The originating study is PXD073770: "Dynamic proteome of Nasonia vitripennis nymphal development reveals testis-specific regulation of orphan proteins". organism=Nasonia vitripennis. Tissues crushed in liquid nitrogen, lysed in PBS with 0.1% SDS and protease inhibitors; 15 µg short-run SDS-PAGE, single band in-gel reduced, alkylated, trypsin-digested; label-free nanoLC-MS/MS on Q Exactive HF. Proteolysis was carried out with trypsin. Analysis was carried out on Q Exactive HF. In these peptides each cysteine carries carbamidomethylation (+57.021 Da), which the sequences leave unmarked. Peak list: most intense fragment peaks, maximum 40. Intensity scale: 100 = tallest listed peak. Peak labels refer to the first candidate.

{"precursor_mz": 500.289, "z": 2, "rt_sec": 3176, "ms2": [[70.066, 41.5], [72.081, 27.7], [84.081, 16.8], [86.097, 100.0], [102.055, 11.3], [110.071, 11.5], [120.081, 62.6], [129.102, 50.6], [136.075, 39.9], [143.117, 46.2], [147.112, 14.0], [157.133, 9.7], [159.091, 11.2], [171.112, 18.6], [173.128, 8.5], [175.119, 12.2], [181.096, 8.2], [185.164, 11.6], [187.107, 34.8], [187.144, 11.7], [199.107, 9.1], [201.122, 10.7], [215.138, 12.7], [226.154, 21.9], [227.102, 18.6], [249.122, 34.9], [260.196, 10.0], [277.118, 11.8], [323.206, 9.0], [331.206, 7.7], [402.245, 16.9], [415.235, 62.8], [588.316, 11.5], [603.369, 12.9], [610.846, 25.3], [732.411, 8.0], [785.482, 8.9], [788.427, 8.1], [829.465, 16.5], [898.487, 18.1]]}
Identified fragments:
* 70.066 = imm P
* 72.081 = imm V
* 84.081 = imm K-NH3
* 86.097 = imm L/I
* 102.055 = imm E
* 143.117 = a2
* 171.112 = b2
* 260.196 = y2
* 415.235 = y7^2+
* 603.369 = y5
* 732.411 = y6
* 829.465 = y7
Candidate peptides:
1. AVPELTEKL | firm, 99%
Modified residues: none; Theoretical neutral mass: 998.5648 Da; Matched intensity: 42%; Backbone bonds with an ion: 4 of 8; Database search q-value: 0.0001; Protein match: Electron transfer flavoprotein subunit alpha (A0A7M7ISG8); Location: 326-334; Organism: Nasonia vitripennis; Neutral mass: 998.563 Da